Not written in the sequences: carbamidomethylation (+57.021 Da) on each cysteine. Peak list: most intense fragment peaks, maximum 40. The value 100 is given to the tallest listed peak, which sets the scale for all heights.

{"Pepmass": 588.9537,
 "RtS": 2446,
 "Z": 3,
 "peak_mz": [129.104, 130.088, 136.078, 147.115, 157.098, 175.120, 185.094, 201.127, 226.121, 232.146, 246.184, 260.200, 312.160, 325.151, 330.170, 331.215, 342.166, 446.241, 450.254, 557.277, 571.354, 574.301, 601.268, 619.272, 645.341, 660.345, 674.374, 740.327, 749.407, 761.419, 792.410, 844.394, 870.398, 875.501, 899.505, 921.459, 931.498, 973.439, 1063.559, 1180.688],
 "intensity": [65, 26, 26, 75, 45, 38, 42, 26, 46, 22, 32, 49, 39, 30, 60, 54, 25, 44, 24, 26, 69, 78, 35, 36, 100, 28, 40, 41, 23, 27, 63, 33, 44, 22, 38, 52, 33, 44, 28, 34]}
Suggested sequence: SPPYSSPQEFAQDVGR
Conf.: 0.99
Mods: none; Molecular formula: C77H113N21O27; Calculated monoisotopic mass: 1763.8115 Da; Share of listed intensity explained: 45%; Backbone bonds with an ion: 9 of 15; Observed mass: 1763.839 Da
Fragment matches:
m/z 645.341: y6
m/z 574.301: y5
m/z 792.410: y7
m/z 331.215: y3
m/z 921.459: y8
m/z 226.121: internal-PQ
m/z 157.098: a2
m/z 446.241: y4
m/z 973.439: b9
m/z 185.094: b2
m/z 175.120: y1
m/z 601.268: b6-18
m/z 844.394: b8
m/z 557.277: y5-17
m/z 136.078: imm Y
m/z 232.146: y2

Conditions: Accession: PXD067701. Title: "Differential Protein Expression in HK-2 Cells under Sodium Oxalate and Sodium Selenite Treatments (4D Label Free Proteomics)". Sample origin: Homo sapiens. Urea lysis, FASP trypsin digestion; nanoLC (EASY nLC 1200, 30 cm C18, 150 min gradient) on Q Exactive HF-X, data-dependent acquisition, HCD top 60. Conditions of this sample: strain: HK-2; material: cells; treatment: sodium oxalate. Peptides were generated by digestion with trypsin. Dissociation method: HCD.